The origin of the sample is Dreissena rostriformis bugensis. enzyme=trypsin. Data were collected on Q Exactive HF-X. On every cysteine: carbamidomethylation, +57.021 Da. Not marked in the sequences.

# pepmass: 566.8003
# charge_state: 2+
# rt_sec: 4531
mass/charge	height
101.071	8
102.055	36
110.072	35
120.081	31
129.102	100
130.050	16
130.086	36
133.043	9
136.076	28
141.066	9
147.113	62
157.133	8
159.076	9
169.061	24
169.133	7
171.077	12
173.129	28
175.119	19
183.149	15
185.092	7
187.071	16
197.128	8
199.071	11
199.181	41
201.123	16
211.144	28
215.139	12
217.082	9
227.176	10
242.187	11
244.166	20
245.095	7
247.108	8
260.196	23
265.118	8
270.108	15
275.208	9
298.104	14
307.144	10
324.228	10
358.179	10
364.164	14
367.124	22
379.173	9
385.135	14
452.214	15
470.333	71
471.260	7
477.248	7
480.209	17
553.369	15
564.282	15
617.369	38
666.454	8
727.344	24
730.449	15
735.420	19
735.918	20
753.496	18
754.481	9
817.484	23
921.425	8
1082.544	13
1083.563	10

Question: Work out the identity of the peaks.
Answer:
mz,ion
147.113,y1 +K
260.196,y2 +I
470.333,y4 +PL
617.369,y5 +M(ox)
730.449,y6 +L
817.484,y7 +S
187.071,b2 +EG
129.102,y1-H2O
130.086,y1-NH3
242.187,y2-H2O
553.369,y5-CH4SO
666.454,y6-CH4SO
169.061,b2-H2O
298.104,b3-H2O
385.135,b4-H2O
102.055,a1
159.076,a2
324.228,internal PLI
358.179,internal LM(ox)P
471.260,internal LM(ox)PL

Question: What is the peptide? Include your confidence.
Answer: EGESLM(ox)PLIK (99%)

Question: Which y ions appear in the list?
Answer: y1, y2, y4, y5, y6 and y7.